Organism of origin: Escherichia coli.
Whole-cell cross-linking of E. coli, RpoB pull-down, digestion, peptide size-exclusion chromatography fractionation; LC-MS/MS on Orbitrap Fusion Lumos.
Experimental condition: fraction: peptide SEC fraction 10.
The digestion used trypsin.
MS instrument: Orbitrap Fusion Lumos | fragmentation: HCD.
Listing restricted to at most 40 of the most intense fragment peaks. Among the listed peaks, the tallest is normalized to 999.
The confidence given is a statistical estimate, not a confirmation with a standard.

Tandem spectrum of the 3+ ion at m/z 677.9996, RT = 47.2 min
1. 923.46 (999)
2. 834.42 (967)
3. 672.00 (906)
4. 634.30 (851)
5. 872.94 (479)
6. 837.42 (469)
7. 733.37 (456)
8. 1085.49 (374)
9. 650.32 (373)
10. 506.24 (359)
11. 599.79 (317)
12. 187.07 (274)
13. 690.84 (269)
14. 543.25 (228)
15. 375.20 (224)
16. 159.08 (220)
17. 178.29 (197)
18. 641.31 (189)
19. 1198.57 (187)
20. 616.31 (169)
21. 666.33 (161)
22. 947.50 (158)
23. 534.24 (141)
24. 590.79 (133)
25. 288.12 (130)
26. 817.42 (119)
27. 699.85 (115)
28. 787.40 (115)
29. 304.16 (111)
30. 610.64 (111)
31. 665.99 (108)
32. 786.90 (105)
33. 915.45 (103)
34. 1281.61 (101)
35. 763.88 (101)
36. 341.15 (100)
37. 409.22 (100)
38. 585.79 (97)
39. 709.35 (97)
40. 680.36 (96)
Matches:
1. GETATRPQDEITVQMAER - 0.99
Chemical formula: C82H138N26O32S
Theoretical neutral mass: 2030.9691 Da
Precursor error: +3.9 ppm
Bond coverage: 12 of 17
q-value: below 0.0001
Protein: Exoribonuclease 2 (rnb, Q8X7D6)
Position in protein: 517-534
Measured neutral mass: 2030.977 Da
Peak annotations: y2+ +ER at 304.16; y3+ +A at 375.20; y4+ +M at 506.24; y5+ +Q at 634.30; y6+ +V at 733.37; y7+ +T at 834.42; y8+ +I at 947.50; y13++ at 786.90; y14++ +T at 837.42; y15++ +A at 872.94; y16++ +T at 923.46; b2+ +GE at 187.07; b3+ +T at 288.12; b6+ +ATR at 616.31; b10+ at 1085.49; b10++ at 543.25; b11+ +I at 1198.57; b11++ at 599.79; b12++ +T at 650.32; b13++ +V at 699.85; b14++ +Q at 763.88; b4-H2O+ at 341.15; b10-H2O++ at 534.24; b11-H2O++ at 590.79; b12-H2O+ at 1281.61; b12-H2O++ at 641.31; b13-H2O++ at 690.84; a2+ at 159.08; p-H2O+++ at 672.00; y13++ isotope at 787.40